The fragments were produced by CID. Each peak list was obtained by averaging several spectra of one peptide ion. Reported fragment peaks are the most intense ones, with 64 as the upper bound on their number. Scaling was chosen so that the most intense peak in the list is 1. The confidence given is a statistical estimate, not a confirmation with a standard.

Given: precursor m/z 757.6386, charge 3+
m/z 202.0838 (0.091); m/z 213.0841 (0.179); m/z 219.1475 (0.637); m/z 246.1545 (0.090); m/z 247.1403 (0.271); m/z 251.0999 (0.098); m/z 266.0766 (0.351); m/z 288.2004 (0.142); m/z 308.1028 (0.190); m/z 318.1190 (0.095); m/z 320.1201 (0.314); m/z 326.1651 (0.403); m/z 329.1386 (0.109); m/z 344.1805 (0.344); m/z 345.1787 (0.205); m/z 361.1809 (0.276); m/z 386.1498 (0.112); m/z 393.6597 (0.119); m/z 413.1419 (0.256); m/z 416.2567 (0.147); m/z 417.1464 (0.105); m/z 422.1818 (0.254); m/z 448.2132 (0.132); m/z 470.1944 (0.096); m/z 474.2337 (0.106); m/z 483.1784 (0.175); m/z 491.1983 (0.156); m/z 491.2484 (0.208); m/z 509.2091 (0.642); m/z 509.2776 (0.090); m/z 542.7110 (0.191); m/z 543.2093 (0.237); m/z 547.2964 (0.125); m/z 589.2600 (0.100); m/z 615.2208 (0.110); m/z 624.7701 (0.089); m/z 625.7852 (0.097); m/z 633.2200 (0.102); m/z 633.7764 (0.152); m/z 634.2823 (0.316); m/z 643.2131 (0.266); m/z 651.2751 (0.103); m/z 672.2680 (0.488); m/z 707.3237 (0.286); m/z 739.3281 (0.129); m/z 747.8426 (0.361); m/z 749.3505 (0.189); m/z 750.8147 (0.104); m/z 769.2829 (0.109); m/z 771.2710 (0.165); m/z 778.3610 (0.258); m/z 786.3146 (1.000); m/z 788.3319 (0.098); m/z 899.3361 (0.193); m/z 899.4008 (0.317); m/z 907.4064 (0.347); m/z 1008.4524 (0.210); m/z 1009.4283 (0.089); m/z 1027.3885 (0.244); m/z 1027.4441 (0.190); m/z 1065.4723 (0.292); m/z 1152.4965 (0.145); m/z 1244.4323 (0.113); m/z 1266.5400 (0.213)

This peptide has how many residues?
Length: 19 residues.

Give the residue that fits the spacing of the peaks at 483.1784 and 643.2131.
Gap of 160.0347 observed, consistent with residue mass 160.0306 for cysteine (C) with carbamidomethylation.

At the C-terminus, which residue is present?
Arginine (R).

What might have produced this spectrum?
{"FGDYC(+57.02)GAQQGC(+57.02)QINYSSC(+57.02)R": "99%"}

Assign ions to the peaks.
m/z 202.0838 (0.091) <none>; m/z 213.0841 (0.179) <none>; m/z 219.1475 (0.637) <none>; m/z 246.1545 (0.090) <none>; m/z 247.1403 (0.271) <none>; m/z 251.0999 (0.098) <none>; m/z 266.0766 (0.351) <none>; m/z 288.2004 (0.142) <none>; m/z 308.1028 (0.190) <none>; m/z 318.1190 (0.095) <y2-NH3>; m/z 320.1201 (0.314) <b3>; m/z 326.1651 (0.403) <none>; m/z 329.1386 (0.109) <none>; m/z 344.1805 (0.344) <none>; m/z 345.1787 (0.205) <none>; m/z 361.1809 (0.276) <none>; m/z 386.1498 (0.112) <none>; m/z 393.6597 (0.119) <y6++>; m/z 413.1419 (0.256) <none>; m/z 416.2567 (0.147) <none>; m/z 417.1464 (0.105) <int C(+57.02)GAQ>; m/z 422.1818 (0.254) <y3>; m/z 448.2132 (0.132) <none>; m/z 470.1944 (0.096) <none>; m/z 474.2337 (0.106) <none>; m/z 483.1784 (0.175) <b4>; m/z 491.1983 (0.156) <y4-H2O>; m/z 491.2484 (0.208) <none>; m/z 509.2091 (0.642) <y4>; m/z 509.2776 (0.090) <none>; m/z 542.7110 (0.191) <none>; m/z 543.2093 (0.237) <none>; m/z 547.2964 (0.125) <none>; m/z 589.2600 (0.100) <none>; m/z 615.2208 (0.110) <a5>; m/z 624.7701 (0.089) <none>; m/z 625.7852 (0.097) <none>; m/z 633.2200 (0.102) <none>; m/z 633.7764 (0.152) <none>; m/z 634.2823 (0.316) <none>; m/z 643.2131 (0.266) <b5>; m/z 651.2751 (0.103) <none>; m/z 672.2680 (0.488) <y5>; m/z 707.3237 (0.286) <none>; m/z 739.3281 (0.129) <none>; m/z 747.8426 (0.361) <none>; m/z 749.3505 (0.189) <none>; m/z 750.8147 (0.104) <y12++>; m/z 769.2829 (0.109) <y6-NH3>; m/z 771.2710 (0.165) <b7>; m/z 778.3610 (0.258) <none>; m/z 786.3146 (1.000) <y6>; m/z 788.3319 (0.098) <none>; m/z 899.3361 (0.193) <b8>; m/z 899.4008 (0.317) <y7>; m/z 907.4064 (0.347) <none>; m/z 1008.4524 (0.210) <none>; m/z 1009.4283 (0.089) <y8-H2O>; m/z 1027.3885 (0.244) <b9>; m/z 1027.4441 (0.190) <y8>; m/z 1065.4723 (0.292) <none>; m/z 1152.4965 (0.145) <none>; m/z 1244.4323 (0.113) <b11>; m/z 1266.5400 (0.213) <none>

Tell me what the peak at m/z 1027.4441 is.
The signal at m/z 1027.4441 corresponds to y8, namely the last 8 residues (QINYSSCR), charge 1+.

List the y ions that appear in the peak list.
y3, y4, y5, y6, y7, y8 and y12.

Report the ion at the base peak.
m/z 786.3146 is due to y6, that is, the last 6 residues (NYSSCR), charge 1+.

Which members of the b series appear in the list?
b3, b4, b5, b7, b8, b9 and b11.